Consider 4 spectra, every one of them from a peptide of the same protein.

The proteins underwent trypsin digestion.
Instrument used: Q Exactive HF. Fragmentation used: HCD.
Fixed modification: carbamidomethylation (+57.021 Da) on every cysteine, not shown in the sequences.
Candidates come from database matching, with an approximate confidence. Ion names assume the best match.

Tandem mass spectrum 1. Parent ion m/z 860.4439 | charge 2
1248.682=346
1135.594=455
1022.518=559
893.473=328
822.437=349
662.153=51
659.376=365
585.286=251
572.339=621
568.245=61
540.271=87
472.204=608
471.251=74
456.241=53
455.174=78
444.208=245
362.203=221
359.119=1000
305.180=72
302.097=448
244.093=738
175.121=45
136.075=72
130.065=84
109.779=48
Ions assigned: imm. Y 136.08 | b2+ 244.09 | y3+ 305.18 | b3+ 359.12 | y4+ 362.20 | a4+ 444.21 | b4-NH3+ 455.17 | b4+ 472.20 | y6+ 572.34 | b5+ 585.29 | y7+ 659.38 | y8+ 822.44 | y9+ 893.47 | y10+ 1022.52 | y11+ 1135.59 | y12+ 1248.68
Peptide call: NEDILLEAYSPLGTGK
Confidence: 99%

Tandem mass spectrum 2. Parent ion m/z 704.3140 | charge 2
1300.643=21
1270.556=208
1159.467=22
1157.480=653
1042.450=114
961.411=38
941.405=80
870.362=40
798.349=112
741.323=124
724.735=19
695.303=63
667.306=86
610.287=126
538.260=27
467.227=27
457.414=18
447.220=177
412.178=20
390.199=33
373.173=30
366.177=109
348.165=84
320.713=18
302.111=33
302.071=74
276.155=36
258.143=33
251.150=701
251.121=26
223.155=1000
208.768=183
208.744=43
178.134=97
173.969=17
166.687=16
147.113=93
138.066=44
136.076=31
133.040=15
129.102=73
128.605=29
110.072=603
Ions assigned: imm. H 110.07 | y1-H2O+ 129.10 | imm. Y 136.08 | y1+ 147.11 | a2+ 223.16 | b2+ 251.15 | y2-H2O+ 258.14 | y2+ 276.16 | b3-H2O+ 348.17 | b3+ 366.18 | y3-NH3+ 373.17 | y3+ 390.20 | y4+ 447.22 | b4+ 467.23 | b5+ 538.26 | y5+ 610.29 | b6+ 667.31 | precursor-H2O++ 695.30 | y6+ 741.32 | b7+ 798.35 | y7+ 870.36 | y8+ 941.41 | b8+ 961.41 | y9+ 1042.45 | y10+ 1157.48 | y11+ 1270.56
Peptide call: HIDTAEMYGNEK
Confidence: 99%

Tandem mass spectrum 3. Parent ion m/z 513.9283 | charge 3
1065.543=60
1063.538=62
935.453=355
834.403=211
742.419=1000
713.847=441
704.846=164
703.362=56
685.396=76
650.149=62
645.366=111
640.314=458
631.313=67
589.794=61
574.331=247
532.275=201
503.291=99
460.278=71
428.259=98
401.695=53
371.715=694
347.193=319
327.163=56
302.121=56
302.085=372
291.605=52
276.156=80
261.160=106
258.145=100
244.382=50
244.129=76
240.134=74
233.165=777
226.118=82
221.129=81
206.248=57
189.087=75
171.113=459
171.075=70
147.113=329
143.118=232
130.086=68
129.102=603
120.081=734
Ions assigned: imm. F 120.08 | y1-H2O+ 129.10 | y1-NH3+ 130.09 | y1+ 147.11 | a2+ 233.17 | DK internal 244.13 | y2-H2O+ 258.15 | b2+ 261.16 | y2+ 276.16 | y3+ 347.19 | y4+ 460.28 | y9++ 532.28 | y10++ 589.79 | y11-H2O++ 631.31 | y11++ 640.31 | y6+ 703.36 | y12-H2O++ 704.85 | y12++ 713.85 | y7+ 834.40 | y8+ 935.45 | y9+ 1063.54
Peptide call: IFTDKTMNEIAEK
Confidence: 99%
Probable co-eluting peptide: AVIPAAGLGTR, 2+, precursor 513.31. Ions: b2+ 171.11 | y5+ 503.29 | y6+ 574.33 | y7+ 645.37 | y8+ 742.42

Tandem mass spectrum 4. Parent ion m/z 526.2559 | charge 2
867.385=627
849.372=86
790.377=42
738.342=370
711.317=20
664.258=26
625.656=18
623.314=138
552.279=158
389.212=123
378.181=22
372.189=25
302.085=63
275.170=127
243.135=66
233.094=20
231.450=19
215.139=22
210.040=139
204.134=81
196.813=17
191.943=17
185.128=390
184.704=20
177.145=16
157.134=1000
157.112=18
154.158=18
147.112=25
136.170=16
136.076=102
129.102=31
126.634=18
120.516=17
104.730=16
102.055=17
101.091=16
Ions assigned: imm. E 102.06 | y1-H2O+ 129.10 | imm. Y 136.08 | y1+ 147.11 | a2+ 157.13 | b2+ 185.13 | y2+ 204.13 | LE-CO internal 215.14 | LE internal 243.14 | y3+ 275.17 | y4-NH3+ 372.19 | y4+ 389.21 | y5+ 552.28 | y6+ 623.31 | y7+ 738.34 | y8-H2O+ 849.37 | y8+ 867.39
Peptide call: ALEDAYNAGK
Confidence: 99%

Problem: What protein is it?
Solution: 2,5-diketo-D-gluconic acid reductase (BSQ49_11720, A0A3S6QRQ7, Liquorilactobacillus hordei).

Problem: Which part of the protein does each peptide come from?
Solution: HIDTAEMYGNEK (46-57), ALEDAYNAGK (133-142), NEDILLEAYSPLGTGK (189-204), IFTDKTMNEIAEK (205-217).

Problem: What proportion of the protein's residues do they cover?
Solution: covered=51; length=284 residues; coverage=18%